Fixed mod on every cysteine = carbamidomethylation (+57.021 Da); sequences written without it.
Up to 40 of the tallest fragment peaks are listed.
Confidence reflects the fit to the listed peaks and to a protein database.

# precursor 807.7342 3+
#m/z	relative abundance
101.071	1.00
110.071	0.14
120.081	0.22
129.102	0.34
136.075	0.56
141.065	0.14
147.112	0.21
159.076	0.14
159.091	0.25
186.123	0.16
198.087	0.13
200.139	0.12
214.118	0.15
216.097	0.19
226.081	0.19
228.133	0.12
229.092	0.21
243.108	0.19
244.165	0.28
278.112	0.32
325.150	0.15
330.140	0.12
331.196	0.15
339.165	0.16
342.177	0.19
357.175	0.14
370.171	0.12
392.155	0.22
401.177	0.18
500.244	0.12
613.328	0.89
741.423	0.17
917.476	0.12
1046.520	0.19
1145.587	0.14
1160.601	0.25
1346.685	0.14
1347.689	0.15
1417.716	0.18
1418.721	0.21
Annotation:
ion	m/z
y_1+	147.112
y_2+	244.165
y_3+	331.196
y_6+	613.328
y_7+	741.423
y_10+	1160.601
y_11+	1346.685
y_12+	1417.716
b_2+	159.076
b_4+	401.177
b_5+	500.244
y_1-H2O+	129.102
b_2-H2O+	141.065
internal-NV-CO	186.123
internal-SQ-H2O	198.087
internal-NI-CO	200.139
internal-NV	214.118
internal-SQ	216.097
internal-NI	228.133
internal-NN	229.092
internal-QN	243.108
internal-YN	278.112
internal-SQN	330.140
internal-QNV	342.177
internal-PGQS	370.171
internal-YNN	392.155
immonium Q	101.071
immonium Y	136.075
immonium W	159.091
y_11+ isotope	1347.689
y_12+ isotope	1418.721
Candidate peptides:
- ASQNVYNNIAWYQQKPGQSPK: 99%
PTMs: none; Calculated mass: 2420.1873 Da; Bond coverage: 11 of 20; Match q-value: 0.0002; From protein: Ig-like domain-containing protein (AABR07060872.1, F1LTN6); Neutral mass: 2420.181 Da; Residues the ladder does not order: A1-S2, Q3-N4, Y6-I9, Y12-Q14, P16-Q18

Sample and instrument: Biological source: Rattus norvegicus. Recorded for this sample: method: nanoLC-MS/MS, data-dependent acquisition, label-free. Digestion protease: trypsin.